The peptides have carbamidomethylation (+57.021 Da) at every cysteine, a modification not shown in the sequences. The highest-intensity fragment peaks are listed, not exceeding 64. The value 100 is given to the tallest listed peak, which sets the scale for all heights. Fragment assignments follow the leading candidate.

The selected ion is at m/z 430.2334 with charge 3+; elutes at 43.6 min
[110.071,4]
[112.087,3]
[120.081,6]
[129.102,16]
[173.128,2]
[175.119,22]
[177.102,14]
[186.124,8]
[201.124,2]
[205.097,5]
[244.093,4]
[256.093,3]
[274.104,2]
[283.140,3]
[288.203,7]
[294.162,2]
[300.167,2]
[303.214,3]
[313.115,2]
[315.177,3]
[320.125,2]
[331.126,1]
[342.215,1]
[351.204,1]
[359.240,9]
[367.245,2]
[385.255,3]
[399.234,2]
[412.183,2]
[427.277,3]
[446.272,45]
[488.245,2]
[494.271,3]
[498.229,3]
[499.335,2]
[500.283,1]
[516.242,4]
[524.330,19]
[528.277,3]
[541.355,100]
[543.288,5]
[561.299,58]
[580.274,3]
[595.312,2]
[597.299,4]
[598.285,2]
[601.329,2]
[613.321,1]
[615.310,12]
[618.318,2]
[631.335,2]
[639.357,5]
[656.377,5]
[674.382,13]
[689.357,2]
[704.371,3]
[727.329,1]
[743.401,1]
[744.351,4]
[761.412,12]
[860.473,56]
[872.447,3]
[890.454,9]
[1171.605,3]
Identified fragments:
| m/z | ion |
|---|---|
| 175.119 | y1 |
| 288.203 | y2 |
| 359.240 | y3 |
| 446.272 | y4 |
| 561.299 | y5 |
| 674.382 | y6 |
| 761.412 | y7 |
| 890.454 | y8 |
| 595.312 | y11++ |
| 399.234 | b4 |
| 528.277 | b5 |
| 615.310 | b6 |
| 342.215 | y3-NH3 |
| 543.288 | y5-H2O |
| 656.377 | y6-H2O |
| 743.401 | y7-H2O |
| 872.447 | y8-H2O |
| 1171.605 | y11-H2O |
| 597.299 | b6-H2O |
| 598.285 | b6-NH3 |
| 129.102 | a2 |
| 500.283 | a5 |
| 173.128 | int SL-CO |
| 186.124 | int GK |
| 201.124 | int SL |
| 244.093 | int NE |
| 256.093 | int DSA-H2O |
| 274.104 | int DSA |
| 300.167 | int GKN |
| 313.115 | int NES-H2O |
| 331.126 | int NES |
| 112.087 | Imm-R-NH3 |
Possible peptides: {"VGKNESLDSALR": "near certain"}
Elemental formula: C53H93N17O20 | Calculated monoisotopic mass: 1287.6783 Da | Bond coverage: 9 of 11 | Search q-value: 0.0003 | Measured neutral mass: 1287.678 Da | Order taken from the database: G2-N4

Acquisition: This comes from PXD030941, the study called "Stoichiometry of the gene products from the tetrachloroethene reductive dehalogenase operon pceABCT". Proteins were digested with trypsin. Mass spectrometer: Orbitrap Exploris 480.